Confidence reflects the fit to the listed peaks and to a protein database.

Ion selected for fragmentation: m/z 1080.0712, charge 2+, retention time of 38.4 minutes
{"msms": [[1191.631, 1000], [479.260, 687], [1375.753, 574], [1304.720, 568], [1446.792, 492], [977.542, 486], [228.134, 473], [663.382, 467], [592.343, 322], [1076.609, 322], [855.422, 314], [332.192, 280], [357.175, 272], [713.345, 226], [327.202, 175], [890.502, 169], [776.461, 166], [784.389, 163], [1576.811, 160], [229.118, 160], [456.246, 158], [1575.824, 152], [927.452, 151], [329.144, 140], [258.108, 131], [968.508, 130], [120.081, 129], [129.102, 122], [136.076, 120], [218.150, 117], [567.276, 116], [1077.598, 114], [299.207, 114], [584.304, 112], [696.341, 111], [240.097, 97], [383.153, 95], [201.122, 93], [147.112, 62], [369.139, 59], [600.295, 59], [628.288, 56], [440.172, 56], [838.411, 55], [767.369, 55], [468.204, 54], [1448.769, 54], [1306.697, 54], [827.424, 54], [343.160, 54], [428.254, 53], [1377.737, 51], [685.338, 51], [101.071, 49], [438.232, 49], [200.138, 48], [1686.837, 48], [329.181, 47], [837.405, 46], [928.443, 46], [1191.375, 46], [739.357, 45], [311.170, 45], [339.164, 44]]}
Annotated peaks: Imm-Q (101.071) | Imm-F (120.081) | y1-H2O (129.102) | y1 (147.112) | a3 (200.138) | y2-NH3 (201.122) | y2 (218.150) | b3 (228.134) | int. VE (229.118) | int. EQ-H2O (240.097) | int. EQ (258.108) | a4 (299.207) | b4 (327.202) | int. QEA (329.144) | y3 (332.192) | int. VEQ-H2O (339.164) | int. VEQ (357.175) | b5-H2O (438.232) | b5 (456.246) | y4 (479.260) | b6-NH3 (567.276) | b6 (584.304) | y5 (592.343) | y6 (663.382) | b7 (713.345) | y7 (776.461) | b8 (784.389) | a9 (827.424) | b9-H2O (837.405) | b9 (855.422) | y8 (890.502) | b10 (968.508) | y9 (977.542) | y10 (1076.609) | y11 (1191.631) | y12 (1304.720) | y13 (1375.753) | y14 (1446.792) | y15 (1575.824)
Call: GGIVEQEAAIDVSNIAIFNAK
Certainty: very strong
Could also be: n/a
Elemental formula: C95H155N25O32
Precursor error: +0.4 ppm
Protein match: Large ribosomal subunit protein uL24 (rplX, Q9KNZ5)
Protein positions: 56-76
Observed mass: 2158.128 Da
Termini: one end was not made by the enzyme
Order taken from the database: G1-I3

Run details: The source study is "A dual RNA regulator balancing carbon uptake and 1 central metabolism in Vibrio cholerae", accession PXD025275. Source organism: Vibrio cholerae O1 biovar El Tor str. N16961. Sample details: material: cell lysate immunoprecipitate; genotype: wild type with SPA-tagged vcdP over-expression plasmid; treatment: anti-FLAG pull-down; medium: LB; time: mid-log phase. The peptides result from digestion with trypsin. Fragment spectra were generated by HCD and measured on Q Exactive Plus.